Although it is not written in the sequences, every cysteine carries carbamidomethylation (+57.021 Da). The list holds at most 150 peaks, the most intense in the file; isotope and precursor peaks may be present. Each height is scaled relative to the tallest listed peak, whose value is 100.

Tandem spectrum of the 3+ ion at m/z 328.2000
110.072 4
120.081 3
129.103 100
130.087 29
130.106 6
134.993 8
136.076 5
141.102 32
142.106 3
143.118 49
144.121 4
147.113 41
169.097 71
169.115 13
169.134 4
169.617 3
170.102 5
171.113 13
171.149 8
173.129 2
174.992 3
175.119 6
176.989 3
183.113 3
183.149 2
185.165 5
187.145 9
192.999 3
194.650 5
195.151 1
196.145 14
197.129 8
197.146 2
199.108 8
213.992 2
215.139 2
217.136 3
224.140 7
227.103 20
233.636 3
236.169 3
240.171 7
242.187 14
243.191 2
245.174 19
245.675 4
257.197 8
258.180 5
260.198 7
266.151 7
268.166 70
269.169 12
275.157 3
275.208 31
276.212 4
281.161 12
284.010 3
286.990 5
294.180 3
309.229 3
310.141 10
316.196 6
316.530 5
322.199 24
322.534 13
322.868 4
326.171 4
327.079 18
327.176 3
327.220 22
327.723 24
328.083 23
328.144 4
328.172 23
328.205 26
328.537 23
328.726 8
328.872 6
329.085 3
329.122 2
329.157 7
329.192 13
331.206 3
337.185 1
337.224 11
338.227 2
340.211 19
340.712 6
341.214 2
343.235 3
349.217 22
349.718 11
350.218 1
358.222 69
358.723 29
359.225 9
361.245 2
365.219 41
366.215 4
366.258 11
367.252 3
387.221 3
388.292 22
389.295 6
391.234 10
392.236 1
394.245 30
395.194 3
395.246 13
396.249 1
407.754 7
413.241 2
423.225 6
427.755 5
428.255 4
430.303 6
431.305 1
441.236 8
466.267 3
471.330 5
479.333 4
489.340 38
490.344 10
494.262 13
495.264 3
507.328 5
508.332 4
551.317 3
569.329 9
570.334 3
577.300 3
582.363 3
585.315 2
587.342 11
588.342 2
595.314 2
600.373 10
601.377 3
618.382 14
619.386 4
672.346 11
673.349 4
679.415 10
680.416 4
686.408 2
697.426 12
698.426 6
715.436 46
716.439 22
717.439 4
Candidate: PAVPETLKK
Est. probability: 0.90
Alternative assignments: none
Mods: none
Chemical formula: C45H79N11O13
Calculated monoisotopic mass: 981.5859 Da
From protein: Large ribosomal subunit protein uL30 (RPL7, P18124)
Species: Homo sapiens
Neutral mass: 981.578 Da
Peak identities:
mz,ion
129.103,y1-H2O
169.097,b2
268.166,b3
358.222,y6++
143.118,internal-AV-CO
715.436,y6
147.113,y1
365.219,b4
489.340,y4
141.102,a2
275.208,y2
358.723,y6++ 13C
130.087,y1-NH3
328.205,precursor+++
322.199,precursor-H2O+++
328.537,precursor+++ 13C
349.217,y6-H2O++
388.292,y3
716.439,y6 13C
227.103,internal-PE
245.174,y4++
618.382,y5
242.187,internal-LK
171.113,internal-AV
322.534,precursor-H2O+++ 13C
494.262,b5
697.426,y6-H2O
269.169,b3 13C
337.224,a4
349.718,y6-H2O++ 13C
600.373,y5-H2O
490.344,y4 13C
359.225,y6++ 13C2
187.145,internal-TL-CO
569.329,internal-PETLK
199.108,internal-PE-CO
197.129,internal-VP
441.236,internal-PETL
257.197,y2-H2O
240.171,a3
407.754,y7++
698.426,y6-H2O 13C
328.872,precursor+++ 13C2
130.106,y1-H2O 13C
389.295,y3 13C
471.330,y4-H2O
258.180,y2-NH3
194.650,y3++
717.439,y6 13C2
245.675,y4++ 13C
276.212,y2 13C
169.134,internal-VP-CO
619.386,y5 13C
144.121,internal-AV-CO 13C
322.868,precursor-H2O+++ 13C2
326.171,internal-VPE
142.106,a2 13C
236.169,y4-H2O++
601.377,y5-H2O 13C
577.300,b6-H2O
495.264,b5 13C
570.334,internal-PETLK 13C
466.267,a5
343.235,internal-TLK
595.314,b6
215.139,internal-TL
338.227,a4 13C
243.191,internal-LK 13C
350.218,y6-H2O++ 13C2
195.151,y3++ 13C

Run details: In terms of species, the sample is from Homo sapiens. Fragment ions were generated by HCD.